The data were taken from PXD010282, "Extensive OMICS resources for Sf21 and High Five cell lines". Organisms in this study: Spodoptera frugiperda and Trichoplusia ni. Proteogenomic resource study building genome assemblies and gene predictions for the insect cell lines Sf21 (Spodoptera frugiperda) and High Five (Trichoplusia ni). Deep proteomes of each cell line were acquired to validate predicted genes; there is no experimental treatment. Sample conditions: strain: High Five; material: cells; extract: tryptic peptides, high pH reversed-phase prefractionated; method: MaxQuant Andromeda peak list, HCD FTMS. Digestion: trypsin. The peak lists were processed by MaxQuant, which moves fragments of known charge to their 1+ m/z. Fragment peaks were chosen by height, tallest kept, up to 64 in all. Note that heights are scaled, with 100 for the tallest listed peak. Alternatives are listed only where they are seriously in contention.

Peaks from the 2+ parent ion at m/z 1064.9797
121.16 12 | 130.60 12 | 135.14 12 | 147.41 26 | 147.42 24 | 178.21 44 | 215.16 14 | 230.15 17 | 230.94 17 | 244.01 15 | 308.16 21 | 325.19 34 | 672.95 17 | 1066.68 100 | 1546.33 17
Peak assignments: 325.19 [b3 +NPI]; 308.16 [b3-17]
Candidate: NPIQSTEDYDTGSQMIMAK [0.60]; or other [0.40]